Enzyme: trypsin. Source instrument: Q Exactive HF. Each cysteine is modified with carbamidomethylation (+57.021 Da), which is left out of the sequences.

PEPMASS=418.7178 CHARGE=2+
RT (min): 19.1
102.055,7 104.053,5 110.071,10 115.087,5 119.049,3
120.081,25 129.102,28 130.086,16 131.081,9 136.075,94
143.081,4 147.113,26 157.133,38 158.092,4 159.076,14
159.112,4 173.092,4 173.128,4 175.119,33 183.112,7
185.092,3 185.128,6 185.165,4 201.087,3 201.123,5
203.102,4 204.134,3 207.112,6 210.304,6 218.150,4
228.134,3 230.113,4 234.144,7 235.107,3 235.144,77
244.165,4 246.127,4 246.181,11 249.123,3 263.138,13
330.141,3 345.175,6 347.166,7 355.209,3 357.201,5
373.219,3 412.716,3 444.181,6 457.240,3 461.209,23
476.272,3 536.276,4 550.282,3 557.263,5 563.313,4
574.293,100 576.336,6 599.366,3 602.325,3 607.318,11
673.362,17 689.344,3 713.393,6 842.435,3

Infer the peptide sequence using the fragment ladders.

The precursor at m/z 418.7178 with charge 2+ has a neutral mass of 835.421 Da.

y series, C-terminal end first, starting from the mass of water plus a proton (19.018):
y1 175.119: +156.101 = R
y3 347.166: +172.047 = a gap that could be D + G
y4 461.209: +114.043 = N
y5 574.293: +113.084 = L/I
y6 673.362: +99.069 = V
Gap between the last y ion and the whole peptide (MH+): 163.07 = Y

These singly charged ions give only part of the sequence: YVLN[gap 172.047]R. Leu and Ile weigh the same, so both are written L.

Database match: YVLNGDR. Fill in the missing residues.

The gap of 172.047 is GD, calculated 172.048.
Whole peptide: calculated 835.419 Da, measured 835.421.

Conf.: 0.99
Identified fragments:
175.119 y1
347.166 y3
461.209 y4
574.293 y5
673.362 y6
263.138 b2
158.092 y1-17
330.141 y3-17
444.181 y4-17
557.263 y5-17
235.144 a2
228.134 LN internal
136.075 immonium Y